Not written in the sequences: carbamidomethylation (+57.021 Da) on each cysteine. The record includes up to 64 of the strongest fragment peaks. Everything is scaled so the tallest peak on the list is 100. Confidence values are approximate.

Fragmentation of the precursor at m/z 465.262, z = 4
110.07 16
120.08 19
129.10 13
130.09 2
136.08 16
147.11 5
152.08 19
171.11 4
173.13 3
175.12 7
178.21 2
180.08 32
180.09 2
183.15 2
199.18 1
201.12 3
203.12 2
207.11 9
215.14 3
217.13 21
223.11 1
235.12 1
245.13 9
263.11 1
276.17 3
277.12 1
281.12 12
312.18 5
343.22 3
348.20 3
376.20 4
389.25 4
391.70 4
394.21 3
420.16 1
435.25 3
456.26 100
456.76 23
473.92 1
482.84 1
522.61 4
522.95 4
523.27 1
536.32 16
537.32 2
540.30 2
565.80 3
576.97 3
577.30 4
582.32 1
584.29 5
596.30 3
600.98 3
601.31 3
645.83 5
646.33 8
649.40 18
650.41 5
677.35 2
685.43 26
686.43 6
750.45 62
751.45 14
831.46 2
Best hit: QTQVTVQKIGKEIEEK
Conf.: probable, 85%
Could also be: another sequence or form [unlikely, 15%]
Formula: C80H140N22O28
Calculated monoisotopic mass: 1857.0207 Da
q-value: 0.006
Order not fixed by the main ion series: Q1-Q3, V4-V6, Q7-E14
Fragment annotation: y1-H2O+ (129.10), y1+ (147.11), b3++ (180.08), y2+ (276.17), y10++ (601.31), y13++ (750.45)

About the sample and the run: Synthetic tryptic peptides representing human proteins were made in pools of about 1,000 peptides and measured by LC-MS/MS. Runs differ by peptide pool and by fragmentation method (HCD, CID, ETD, EThCD), to build a spectral library for deep-learning spectrum prediction. Sample conditions: run type: standard; material: synthetic tryptic peptide pool. Acquisition details: instrument Orbitrap Fusion ETD, fragmentation HCD. Fragment masses are of low resolution, good to about 0.5 m/z. The peptides are synthetic standards.